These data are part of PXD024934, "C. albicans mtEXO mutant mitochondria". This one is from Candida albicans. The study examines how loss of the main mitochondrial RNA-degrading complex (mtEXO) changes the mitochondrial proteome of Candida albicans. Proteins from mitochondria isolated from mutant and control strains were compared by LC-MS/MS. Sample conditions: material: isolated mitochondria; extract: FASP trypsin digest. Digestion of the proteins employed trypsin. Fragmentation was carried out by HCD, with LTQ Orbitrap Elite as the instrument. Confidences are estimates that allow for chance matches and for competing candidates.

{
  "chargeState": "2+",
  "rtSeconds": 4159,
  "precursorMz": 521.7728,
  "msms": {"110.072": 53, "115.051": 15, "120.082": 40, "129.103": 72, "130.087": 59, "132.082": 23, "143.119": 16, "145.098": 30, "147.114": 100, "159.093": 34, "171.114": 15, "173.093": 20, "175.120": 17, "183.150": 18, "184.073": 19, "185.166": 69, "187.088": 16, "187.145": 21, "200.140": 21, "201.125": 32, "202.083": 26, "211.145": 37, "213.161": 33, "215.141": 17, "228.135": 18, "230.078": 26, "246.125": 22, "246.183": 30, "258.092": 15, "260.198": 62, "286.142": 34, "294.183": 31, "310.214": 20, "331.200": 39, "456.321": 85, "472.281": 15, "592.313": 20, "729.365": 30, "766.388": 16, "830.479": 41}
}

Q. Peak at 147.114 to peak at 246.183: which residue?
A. Delta = 99.069; match: valine (V) (residue mass 99.068).

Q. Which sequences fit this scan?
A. {"NDNGWPLVK": "99%"}

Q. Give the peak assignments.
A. 129.103 -> y1-18; 130.087 -> y1-17; 147.114 -> y1; 159.093 -> Imm-W; 202.083 -> a2; 230.078 -> b2; 246.183 -> y2; 310.214 -> int. PLV; 456.321 -> y4

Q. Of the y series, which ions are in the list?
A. y1, y2 and y4.